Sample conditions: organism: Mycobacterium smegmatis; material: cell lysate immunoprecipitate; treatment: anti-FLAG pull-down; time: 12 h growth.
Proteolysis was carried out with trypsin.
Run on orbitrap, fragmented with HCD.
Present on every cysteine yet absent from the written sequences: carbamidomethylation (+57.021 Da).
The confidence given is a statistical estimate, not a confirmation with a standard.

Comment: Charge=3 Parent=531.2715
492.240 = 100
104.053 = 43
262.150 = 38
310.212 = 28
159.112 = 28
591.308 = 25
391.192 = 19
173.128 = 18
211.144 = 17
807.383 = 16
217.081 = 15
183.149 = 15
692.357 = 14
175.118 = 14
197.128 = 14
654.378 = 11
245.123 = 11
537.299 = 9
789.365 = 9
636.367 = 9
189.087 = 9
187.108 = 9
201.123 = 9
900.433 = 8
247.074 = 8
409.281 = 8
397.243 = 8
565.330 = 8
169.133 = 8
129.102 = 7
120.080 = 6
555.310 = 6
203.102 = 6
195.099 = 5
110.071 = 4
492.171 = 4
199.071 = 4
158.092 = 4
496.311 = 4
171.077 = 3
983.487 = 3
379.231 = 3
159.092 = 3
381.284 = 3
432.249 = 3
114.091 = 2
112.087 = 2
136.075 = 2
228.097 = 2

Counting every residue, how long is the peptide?
Number of residues: 15.

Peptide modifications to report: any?
The answer is no.

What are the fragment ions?
175.118 -> y1 +R; 262.150 -> y2 +S; 391.192 -> y3 +E; 492.240 -> y4 +T; 591.308 -> y5 +V; 692.357 -> y6 +T; 807.383 -> y7 +D; 197.128 -> b2 +VP; 310.212 -> b3 +L; 409.281 -> b4 +V; 496.311 -> b5 +S; 654.378 -> b7 +SA; 158.092 -> y1-NH3; 245.123 -> y2-NH3; 789.365 -> y7-H2O; 565.330 -> b6-H2O; 636.367 -> b7-H2O; 983.487 -> b10-H2O; 169.133 -> a2; 381.284 -> a4; 159.112 -> int. VS-CO; 173.128 -> int. TV-CO; 183.149 -> int. PL-CO; 187.108 -> int. VS; 189.087 -> int. DT-CO; 199.071 -> int. DT-H2O; 201.123 -> int. TV; 211.144 -> int. PL; 217.081 -> int. DT; 247.074 -> int. MD; 397.243 -> int. PLVS; 555.310 -> int. PLVSSA; 104.053 -> immonium M; 112.087 -> immonium R-NH3

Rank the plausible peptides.
* VPLVSSAMDTVTESR	very strong

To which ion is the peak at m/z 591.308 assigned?
For m/z 591.308, the assignment is y5: the last 5 residues (VTESR), charge 1+.

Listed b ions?
b2, b3, b4, b5 and b7.